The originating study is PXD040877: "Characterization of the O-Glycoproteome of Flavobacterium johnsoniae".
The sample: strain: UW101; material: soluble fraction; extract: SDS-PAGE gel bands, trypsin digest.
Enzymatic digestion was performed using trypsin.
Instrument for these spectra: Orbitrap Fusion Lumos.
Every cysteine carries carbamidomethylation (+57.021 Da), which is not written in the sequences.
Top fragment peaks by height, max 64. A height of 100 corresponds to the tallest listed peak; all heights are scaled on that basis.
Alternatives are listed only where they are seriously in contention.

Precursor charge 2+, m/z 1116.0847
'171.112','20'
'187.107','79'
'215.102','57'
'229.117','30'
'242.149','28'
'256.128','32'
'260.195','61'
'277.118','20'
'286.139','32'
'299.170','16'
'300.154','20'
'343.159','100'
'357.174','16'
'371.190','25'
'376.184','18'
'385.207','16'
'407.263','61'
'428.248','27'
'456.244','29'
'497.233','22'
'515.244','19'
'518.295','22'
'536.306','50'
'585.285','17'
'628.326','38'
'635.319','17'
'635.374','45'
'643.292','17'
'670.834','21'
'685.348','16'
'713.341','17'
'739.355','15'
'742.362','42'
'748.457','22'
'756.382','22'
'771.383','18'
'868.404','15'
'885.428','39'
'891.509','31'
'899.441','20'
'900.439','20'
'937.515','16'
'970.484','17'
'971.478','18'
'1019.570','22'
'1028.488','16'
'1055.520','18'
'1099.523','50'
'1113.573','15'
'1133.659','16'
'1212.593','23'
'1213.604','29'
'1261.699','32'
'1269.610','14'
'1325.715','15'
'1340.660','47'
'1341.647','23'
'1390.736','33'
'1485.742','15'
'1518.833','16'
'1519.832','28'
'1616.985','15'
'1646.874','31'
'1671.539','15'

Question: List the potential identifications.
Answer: DVAGLEGAKEEIQE(me)IVEFLK
Assignment confidence: 90%

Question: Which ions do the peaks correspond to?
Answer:
343.159 b4
187.107 a2
407.263 y3
260.195 y2
215.102 b2
536.306 y4
1099.523 b11
1340.660 b13
635.374 y5
742.362 b14++
1390.736 y11
286.139 b3
1261.699 y10
1646.874 y14
891.509 y7
229.117 int(VE)
1213.604 b12 13C
456.244 b5
1519.832 y12 13C
242.149 int(IQ)
428.248 a5
371.190 int(EIQ)
1212.593 b12
748.457 y6
518.295 y4-H2O
1019.570 y8
670.834 b13++
300.154 int(GLE)
171.112 int(VA)
277.118 int(EF)
376.184 int(VEF)
713.341 b8
585.285 b6
970.484 b10
685.348 a8
357.174 int(GLEG)
1518.833 y12
385.207 int(IQE(me))

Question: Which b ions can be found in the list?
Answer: b2, b3, b4, b5, b6, b8, b10, b11, b12, b13 and b14.

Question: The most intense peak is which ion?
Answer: The ion observed at m/z 343.159 is b4. It represents the first 4 residues (DVAG), charge 1+.

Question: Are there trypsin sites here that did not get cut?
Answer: Number missed: 1, directly after K9.